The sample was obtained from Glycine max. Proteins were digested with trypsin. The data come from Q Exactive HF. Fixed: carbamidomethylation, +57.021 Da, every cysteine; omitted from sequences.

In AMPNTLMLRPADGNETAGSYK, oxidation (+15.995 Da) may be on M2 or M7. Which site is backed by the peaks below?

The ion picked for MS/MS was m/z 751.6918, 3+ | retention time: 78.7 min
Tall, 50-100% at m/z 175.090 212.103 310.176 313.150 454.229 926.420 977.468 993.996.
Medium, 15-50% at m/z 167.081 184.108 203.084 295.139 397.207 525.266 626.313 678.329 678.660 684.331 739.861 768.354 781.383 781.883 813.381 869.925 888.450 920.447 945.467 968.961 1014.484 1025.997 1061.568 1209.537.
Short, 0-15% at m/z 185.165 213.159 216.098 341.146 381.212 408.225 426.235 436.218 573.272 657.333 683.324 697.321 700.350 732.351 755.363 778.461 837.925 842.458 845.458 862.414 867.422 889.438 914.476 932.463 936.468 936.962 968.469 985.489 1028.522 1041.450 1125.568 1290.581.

Localization to M7 is in line with y17^2+ at 920.447, y18^2+ at 977.468 and y19^2+ at 1025.997; localization to M2 is not. The peptide is AMPNTLM(ox)LRPADGNETAGSYK, with the modification on M7.

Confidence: confident
Peak assignments: 310.176 = y2, 397.207 = y3, 454.229 = y4, 525.266 = y5, 626.313 = y6, 755.363 = y7, 926.420 = y9, 1041.450 = y10, 1209.537 = y12, 683.324 = y13^2+, 739.861 = y14^2+, 813.381 = y15^2+, 869.925 = y16^2+, 920.447 = y17^2+, 977.468 = y18^2+, 1025.997 = y19^2+, 203.084 = b2, 436.218 = y4-H2O, 781.383 = y15-CH4SO^2+, 837.925 = y16-CH4SO^2+, 888.450 = y17-CH4SO^2+, 945.467 = y18-CH4SO^2+, 968.469 = y18-H2O^2+, 968.961 = y18-NH3^2+, 993.996 = y19-CH4SO^2+, 684.331 = b13-NH3^2+, 175.090 = a2, 184.108 = internal PN-CO, 212.103 = internal PN, 216.098 = internal NT, 295.139 = internal PNT-H2O, 313.150 = internal PNT, 341.146 = internal PADG, 426.235 = internal PNTL, 573.272 = internal PNTLM(ox), 781.883 = y15-CH4SO^2+ iso1